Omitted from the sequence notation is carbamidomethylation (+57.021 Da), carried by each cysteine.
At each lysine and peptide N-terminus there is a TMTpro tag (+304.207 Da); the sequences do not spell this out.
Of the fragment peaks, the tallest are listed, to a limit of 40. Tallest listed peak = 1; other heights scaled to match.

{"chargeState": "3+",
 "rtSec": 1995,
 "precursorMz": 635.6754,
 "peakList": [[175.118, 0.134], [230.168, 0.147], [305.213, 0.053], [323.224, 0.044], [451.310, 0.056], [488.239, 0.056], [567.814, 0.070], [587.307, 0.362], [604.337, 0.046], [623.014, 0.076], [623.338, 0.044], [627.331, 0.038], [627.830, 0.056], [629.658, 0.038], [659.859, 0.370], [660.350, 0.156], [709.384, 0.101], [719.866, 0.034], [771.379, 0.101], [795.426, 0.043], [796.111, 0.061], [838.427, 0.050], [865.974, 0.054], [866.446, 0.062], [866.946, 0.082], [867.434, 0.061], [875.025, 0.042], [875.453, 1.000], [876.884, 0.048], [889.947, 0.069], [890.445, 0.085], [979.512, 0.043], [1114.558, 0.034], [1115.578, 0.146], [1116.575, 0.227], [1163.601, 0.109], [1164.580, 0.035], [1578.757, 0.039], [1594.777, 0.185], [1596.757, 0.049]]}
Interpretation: YTSDKDVPSER
Assignment confidence: good
Mods: only the fixed ones
Error: -4.9 ppm
Share of listed intensity explained: 32%
Backbone bonds with an ion: 4 of 10
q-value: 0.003
Precursor neutral mass: 1904.004 Da
Residues the ladder does not order: Y1-D4, K5-D6, P8-E10
Marked peaks: 175.118 -> y1, 305.213 -> tag ion, 488.239 -> y4, 567.814 -> y7 2+, 587.307 -> y5, 659.859 -> b6 2+, 660.350 -> y9-NH3 2+, 709.384 -> b7 2+, 771.379 -> b4, 865.974 -> b10 2+

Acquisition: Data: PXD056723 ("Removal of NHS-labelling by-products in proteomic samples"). Organisms in this study: Homo sapiens and Bos taurus. Sample details: strain: Expi293; material: cell line tryptic peptides; treatment: Tris quench. Enzyme used for proteolysis: trypsin. The measurements used Orbitrap Ascend as the mass spectrometer and HCD for fragmentation.